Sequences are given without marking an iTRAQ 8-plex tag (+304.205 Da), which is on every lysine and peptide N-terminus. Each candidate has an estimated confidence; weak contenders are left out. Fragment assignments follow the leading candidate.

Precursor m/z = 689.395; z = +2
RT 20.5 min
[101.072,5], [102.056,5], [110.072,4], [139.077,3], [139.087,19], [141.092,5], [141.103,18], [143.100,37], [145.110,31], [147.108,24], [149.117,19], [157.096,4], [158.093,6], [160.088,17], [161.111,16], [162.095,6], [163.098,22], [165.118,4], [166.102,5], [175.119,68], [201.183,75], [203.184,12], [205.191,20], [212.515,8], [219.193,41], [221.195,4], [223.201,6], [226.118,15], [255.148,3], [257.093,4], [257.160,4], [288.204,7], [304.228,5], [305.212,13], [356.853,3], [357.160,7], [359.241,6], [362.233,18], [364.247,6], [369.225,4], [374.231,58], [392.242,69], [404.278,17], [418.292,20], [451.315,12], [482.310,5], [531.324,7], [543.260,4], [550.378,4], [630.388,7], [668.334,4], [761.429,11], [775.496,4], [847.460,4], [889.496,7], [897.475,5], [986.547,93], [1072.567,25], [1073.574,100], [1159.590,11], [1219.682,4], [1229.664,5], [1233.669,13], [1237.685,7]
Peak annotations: y1 +R 175.119, y5 531.324, y6 +V 630.388, y7 +M 761.429, y8 +Q 889.496, y9 +P 986.547, b1 +S 392.242, b5 847.460, y1-NH3 158.093, y2-NH3 257.160, a1 364.247, internal PQM 357.160, internal PQMVS 543.260, immonium Q 101.072, cleaved tag 305.212
First choice: SPQMVSAVVR
Assignment confidence: high
Modified residues: only the fixed ones
Elemental formula: C52[13C]7H104N17[15N]O17S
Matched intensity: 29%
Residues whose order the peaks leave open: S6-V9

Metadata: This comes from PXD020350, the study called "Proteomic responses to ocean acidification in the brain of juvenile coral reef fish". Taxonomy: Acanthochromis polyacanthus. Experimental condition: material: whole brain; time: juvenile, 5 weeks old; extract: protein, tryptic peptides, SCX fractionated; mixed channels: control and elevated CO2 (short-term, long-term, inter-generational) for sensitive and tolerant parental phenotypes. Proteolysis: trypsin. The mass spectrometer was Q Exactive HF.